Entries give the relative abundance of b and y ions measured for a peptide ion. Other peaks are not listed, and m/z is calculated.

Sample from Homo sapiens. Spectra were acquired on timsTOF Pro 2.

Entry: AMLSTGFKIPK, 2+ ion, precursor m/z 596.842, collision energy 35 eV
244.1656; 62 "y2"
357.2496; 29 "y3"
403.2010; 85 "b4"
485.3446; 100 "y4"
561.2701; 75 "b6"
632.4130; 58 "y5"
689.4344; 14 "y6"
790.4822; 38 "y7"
836.4335; 62 "b8"
877.5142; 33 "y8"
949.5176; 14 "b9"
990.5983; 59 "y9"

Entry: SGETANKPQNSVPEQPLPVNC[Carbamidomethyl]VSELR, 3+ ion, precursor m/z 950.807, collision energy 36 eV
288.2030; 57 "y2"
417.2456; 15 "y3"
446.1881; 14 "b5"
537.2740; 35 "y9 2+"
557.7598; 80 "b11 2+"
560.2311; 15 "b6"
642.3425; 81 "y11 2+"
655.8204; 23 "b13 2+"
706.3718; 76 "y12 2+"
784.3710; 85 "b15 2+"
785.3788; 12 "b8"
819.4194; 100 "y14 2+"
832.8973; 29 "b16 2+"
868.9536; 51 "y15 2+"
877.4196; 65 "y7"
889.4394; 22 "b17 2+"
1073.5408; 27 "y9"
1174.0709; 55 "b22 2+"
1213.5808; 13 "b12"
1283.6776; 58 "y11"
1439.6761; 29 "b14"
1567.7347; 43 "b15"
1637.8315; 48 "y14"

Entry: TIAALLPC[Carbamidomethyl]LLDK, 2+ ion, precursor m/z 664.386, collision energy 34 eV
215.1390; 10 "b2"
262.1397; 22 "y2"
286.1761; 32 "b3"
357.2133; 92 "b4"
375.2238; 39 "y3"
470.2973; 20 "b5"
488.3079; 28 "y4"
648.3385; 16 "y5"
745.3913; 100 "y6"
858.4753; 55 "y7"
971.5594; 45 "y8"
1042.5966; 25 "y9"
1113.6337; 48 "y10"

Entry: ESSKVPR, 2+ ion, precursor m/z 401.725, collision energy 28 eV
304.1139; 1 "b3"
371.2401; 8 "y3"
499.3351; 100 "y4"
586.3671; 41 "y5"
628.3301; 3 "b6"
673.3992; 32 "y6"

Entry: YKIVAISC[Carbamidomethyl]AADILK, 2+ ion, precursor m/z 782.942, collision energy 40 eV
292.1656; 56 "b2"
373.2809; 64 "y3"
405.2496; 98 "b3"
488.3079; 59 "y4"
504.3181; 77 "b4"
559.3450; 11 "y5"
575.3552; 11 "b5"
630.3821; 32 "y6"
688.4392; 80 "b6"
775.4713; 29 "b7"
790.4128; 26 "y7"
877.4448; 42 "y8"
990.5289; 40 "y9"
1061.5659; 100 "y10"
1160.6344; 90 "y11"
1273.7184; 43 "y12"
1305.6871; 14 "b12"

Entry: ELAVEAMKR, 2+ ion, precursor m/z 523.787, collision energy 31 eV
243.1339; 9 "b2"
303.2139; 9 "y2"
314.1711; 2 "b3"
413.2395; 8 "b4"
434.2544; 12 "y3"
505.2915; 75 "y4"
542.2820; 5 "b5"
613.3192; 6 "b6"
634.3341; 100 "y5"
733.4025; 72 "y6"
744.3597; 7 "b7"
804.4396; 68 "y7"
917.5237; 9 "y8"

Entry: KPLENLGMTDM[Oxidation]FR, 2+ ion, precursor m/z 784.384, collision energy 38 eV
339.2391; 100 "b3"
468.2816; 37 "b4"
469.2228; 13 "y3"
584.2497; 61 "y4"
695.4086; 32 "b6"
873.3593; 29 "y7"
883.4706; 15 "b8"
986.4434; 72 "y8"
1100.4863; 60 "y9"
1229.5289; 48 "y10"
1342.6130; 63 "y11"
1439.6658; 51 "y12"

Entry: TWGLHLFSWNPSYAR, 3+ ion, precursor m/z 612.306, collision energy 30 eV
297.1557; 73 "y5 2+"
409.2194; 22 "y3"
496.2514; 60 "y4"
593.3042; 100 "y5"
595.2987; 32 "b5"
621.8063; 21 "b10 2+"
707.3471; 30 "y6"
708.3828; 39 "b6"
855.4512; 29 "b7"
893.4265; 61 "y7"
942.4832; 11 "b8"
1128.5625; 22 "b9"
1240.6110; 51 "y10"
1242.6055; 30 "b10"
1377.6698; 44 "y11"

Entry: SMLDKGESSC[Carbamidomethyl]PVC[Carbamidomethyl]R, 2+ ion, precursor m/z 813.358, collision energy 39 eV
332.1638; 29 "b3"
447.1908; 31 "b4"
531.2708; 33 "y4"
575.2858; 40 "b5"
632.3073; 30 "b6"
691.3015; 30 "y5"
778.3334; 100 "y6"
848.3818; 39 "b8"
865.3655; 80 "y7"
994.4081; 59 "y8"
1051.4296; 41 "y9"
1095.4446; 14 "b10"
1179.5245; 41 "y10"
1294.5514; 14 "y11"
1407.6355; 30 "y12"

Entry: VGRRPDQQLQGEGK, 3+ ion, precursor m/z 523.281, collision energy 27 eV
204.1343; 27 "y2"
341.1932; 6 "b6 2+"
390.1983; 40 "y4"
405.2225; 36 "b7 2+"
469.2518; 62 "b8 2+"
469.2994; 42 "b4"
525.7938; 87 "b9 2+"
589.8231; 33 "b10 2+"
618.3338; 100 "b11 2+"
628.3231; 38 "y11 2+"
631.3409; 33 "y6"
681.3791; 37 "b6"
682.8551; 62 "b12 2+"
711.3658; 18 "b13 2+"
759.3995; 27 "y7"
887.4581; 37 "y8"
937.4962; 29 "b8"

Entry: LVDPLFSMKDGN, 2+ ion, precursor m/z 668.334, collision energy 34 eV
433.2041; 40 "y4"
538.3235; 100 "b5"
564.2446; 64 "y5"
651.2767; 20 "y6"
798.3451; 44 "y7"
911.4291; 82 "y8"
1008.4819; 40 "y9"
1123.5088; 69 "y10"

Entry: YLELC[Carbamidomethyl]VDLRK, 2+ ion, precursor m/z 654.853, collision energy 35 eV
277.1547; 34 "b2"
406.1973; 66 "b3"
416.2980; 63 "y3"
519.2813; 9 "b4"
531.3250; 94 "y4"
630.3933; 58 "y5"
790.4240; 100 "y6"
903.5081; 53 "y7"
1032.5507; 37 "y8"
1145.6348; 19 "y9"
1162.5925; 15 "b9"